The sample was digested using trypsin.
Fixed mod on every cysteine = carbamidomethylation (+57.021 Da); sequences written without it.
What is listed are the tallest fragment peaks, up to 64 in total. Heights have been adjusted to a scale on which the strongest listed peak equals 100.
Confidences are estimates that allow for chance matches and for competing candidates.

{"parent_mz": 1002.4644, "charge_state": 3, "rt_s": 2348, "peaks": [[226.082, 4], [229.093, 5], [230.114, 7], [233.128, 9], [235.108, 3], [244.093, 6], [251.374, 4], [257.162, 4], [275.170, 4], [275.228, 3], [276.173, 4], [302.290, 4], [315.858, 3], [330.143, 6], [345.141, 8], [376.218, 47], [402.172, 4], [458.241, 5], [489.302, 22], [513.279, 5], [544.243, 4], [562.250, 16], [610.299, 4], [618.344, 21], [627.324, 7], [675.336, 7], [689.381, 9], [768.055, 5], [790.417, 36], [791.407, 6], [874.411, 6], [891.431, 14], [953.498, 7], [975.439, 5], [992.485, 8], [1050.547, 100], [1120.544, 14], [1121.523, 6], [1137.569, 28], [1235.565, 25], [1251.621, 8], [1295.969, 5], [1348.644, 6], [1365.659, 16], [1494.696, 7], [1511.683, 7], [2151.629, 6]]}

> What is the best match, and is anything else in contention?
* KANAQNYTTQDFEENNSPYTAEITQK: secure, 99%

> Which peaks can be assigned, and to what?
{"229.093": "internal NN", "230.114": "internal TQ", "244.093": "internal QD", "257.162": "y2-H2O", "275.170": "y2", "345.141": "internal TQD", "376.218": "y3", "489.302": "y4", "513.279": "b5", "562.250": "internal PYTAE", "610.299": "b6-NH3", "618.344": "y5", "627.324": "b6", "675.336": "internal PYTAEI", "689.381": "y6", "790.417": "y7", "874.411": "b8-NH3", "891.431": "b8", "953.498": "y8", "975.439": "b9-NH3", "992.485": "b9", "1050.547": "y9", "1120.544": "b10", "1137.569": "y10", "1235.565": "b11", "1251.621": "y11", "1348.644": "y12-NH3", "1365.659": "y12", "1494.696": "y13", "1511.683": "b13"}

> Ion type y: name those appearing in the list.
y2, y3, y4, y5, y6, y7, y8, y9, y10, y11, y12 and y13.

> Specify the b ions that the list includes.
b5, b6, b8, b9, b10, b11 and b13.

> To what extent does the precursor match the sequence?
Calculation gives m/z 1002.4635, hence an error of +0.9 ppm.